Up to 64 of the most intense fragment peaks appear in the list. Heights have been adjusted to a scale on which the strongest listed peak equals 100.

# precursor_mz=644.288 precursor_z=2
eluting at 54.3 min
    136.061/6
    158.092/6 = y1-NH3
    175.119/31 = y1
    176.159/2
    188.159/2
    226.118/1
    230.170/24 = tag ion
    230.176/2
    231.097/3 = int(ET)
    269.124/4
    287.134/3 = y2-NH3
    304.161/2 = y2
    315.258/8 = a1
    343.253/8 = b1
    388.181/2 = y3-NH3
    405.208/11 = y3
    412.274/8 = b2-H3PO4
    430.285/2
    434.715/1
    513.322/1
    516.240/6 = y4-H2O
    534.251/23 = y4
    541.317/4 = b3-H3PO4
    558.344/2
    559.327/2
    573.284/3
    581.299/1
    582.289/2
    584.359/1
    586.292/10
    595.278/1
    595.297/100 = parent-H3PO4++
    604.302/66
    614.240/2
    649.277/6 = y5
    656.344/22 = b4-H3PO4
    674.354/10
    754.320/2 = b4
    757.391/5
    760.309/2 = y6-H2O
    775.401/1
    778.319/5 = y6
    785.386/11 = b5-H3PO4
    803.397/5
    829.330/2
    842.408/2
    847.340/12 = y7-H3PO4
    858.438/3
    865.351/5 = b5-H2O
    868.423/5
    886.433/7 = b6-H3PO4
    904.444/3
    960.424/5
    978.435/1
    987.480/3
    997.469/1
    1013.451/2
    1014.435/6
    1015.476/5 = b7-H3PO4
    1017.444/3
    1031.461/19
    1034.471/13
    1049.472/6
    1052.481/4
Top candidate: [TMT6plex]-IS[Phospho]EDETER, probability 99%
Matched intensity: 60%
Observed mass: 1286.561 Da
Stretches of unproven order: none

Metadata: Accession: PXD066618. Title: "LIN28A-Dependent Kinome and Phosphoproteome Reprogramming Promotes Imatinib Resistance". Taxonomy: Homo sapiens. Sample conditions: material: cells; medium: IMDM with GlutaMAX and 10% fetal bovine serum; extract: pSer/pThr phosphopeptides (Ti4+-IMAC). Protein cleavage by trypsin. The instrument was Q Exactive Plus, and the fragmentation method was HCD.